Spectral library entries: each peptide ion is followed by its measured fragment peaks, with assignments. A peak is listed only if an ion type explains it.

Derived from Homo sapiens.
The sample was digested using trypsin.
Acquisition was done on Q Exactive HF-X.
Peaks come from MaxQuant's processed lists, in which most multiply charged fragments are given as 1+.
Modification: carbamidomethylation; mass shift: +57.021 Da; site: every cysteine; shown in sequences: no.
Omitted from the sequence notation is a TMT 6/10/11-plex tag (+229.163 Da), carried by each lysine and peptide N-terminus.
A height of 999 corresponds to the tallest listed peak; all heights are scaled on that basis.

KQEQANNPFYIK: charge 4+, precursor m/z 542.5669
- 101.071	22 Q immonium
- 102.055	20 E immonium
- 120.081	105 F immonium
- 136.076	207 Y immonium
- 217.134	89 int(PF-CO)
- 230.171	313 intact tag
- 245.129	25 int(PF)
- 294.219	16 b(1)^2
- 358.248	27 b(2)^2
- 376.277	376 y(1)
- 489.361	283 y(2)
- 652.425	308 y(3)
- 799.493	35 y(4)
- 844.531	119 b(3)
- 944.597	49 a(4)
- 972.589	212 b(4)
- 1015.633	58 a(5)
- 1043.628	213 b(5)
- 1129.677	64 a(6)
- 1157.671	451 b(6)
- 1243.719	163 a(7)
- 1254.688	194 b(7)-NH3
- 1271.714	999 b(7)
- 1368.766	19 b(8)
- 1498.813	16 b(9)-NH3
Assignment confidence: 99%

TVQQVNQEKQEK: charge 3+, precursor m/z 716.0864
- 101.071	17 Q immonium
- 230.171	325 intact tag
- 303.224	39 a(1)
- 331.219	114 b(1)
- 356.194	11 int(VQQ)
- 376.277	86 y(1)
- 402.292	26 a(2)
- 430.287	81 b(2)
- 505.320	46 y(2)
- 530.351	13 a(3)
- 558.346	79 b(3)
- 615.367	11 y(3)-H2O
- 616.353	13 y(3)-NH3
- 633.378	45 y(3)
- 658.410	18 a(4)
- 686.406	92 b(4)
- 710.085	21 parent-H2O^3
- 757.437	17 b(9)^2
- 785.474	40 b(5)
- 899.518	23 b(6)
- 990.637	94 y(4)
- 1027.576	18 b(7)
- 1119.680	43 y(5)
- 1156.619	28 b(8)
- 1247.738	36 y(6)
- 1344.756	13 y(7)-NH3
- 1361.782	77 y(7)
- 1460.851	49 y(8)
- 1571.881	11 y(9)-NH3
- 1588.908	49 y(9)
- 1613.941	11 a(10)
- 1641.938	21 b(10)
- 1699.944	35 y(10)-NH3
- 1716.969	50 y(10)
- 1770.976	42 b(11)
- 1799.020	13 y(11)-NH3
- 1816.039	50 y(11)
- 2146.250	999 parent
Assignment confidence: 99%

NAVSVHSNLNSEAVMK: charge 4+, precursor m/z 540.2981
- 102.055	150 E immonium
- 104.053	91 M immonium
- 110.072	391 H immonium
- 143.118	77 int(AV-CO)
- 171.113	25 int(AV)
- 184.072	24 int(SN-H2O)
- 199.072	39 int(SE-H2O)
- 202.083	57 int(SN)
- 217.083	48 int(SE)
- 225.099	27 int(HS)
- 228.135	27 int(NL)
- 230.171	590 intact tag
- 339.142	23 int(HSN)
- 344.214	47 b(1)
- 376.277	757 y(1)
- 415.251	120 b(2)
- 507.318	999 y(2)
- 514.320	119 b(3)
- 583.341	50 b(4)-H2O
- 601.353	215 b(4)
- 606.388	193 y(3)
- 624.341	39 b(10)-H2O^2
- 672.427	40 a(5)
- 677.424	100 y(4)
- 700.422	316 b(5)
- 809.486	57 a(6)
- 837.481	345 b(6)
- 896.518	46 a(7)
- 906.502	120 b(7)-H2O
- 924.512	280 b(7)
- 1010.557	61 a(8)
- 1020.545	365 b(8)-H2O
- 1038.556	483 b(8)
- 1123.646	139 a(9)
- 1133.631	43 b(9)-H2O
- 1151.640	308 b(9)
- 1237.691	39 a(10)
- 1248.656	67 b(10)-NH3
- 1265.683	280 b(10)
- 1334.703	230 b(11)-H2O
- 1352.716	131 b(11)
- 1463.745	112 b(12)-H2O
- 1481.758	68 b(12)
Assignment confidence: 99%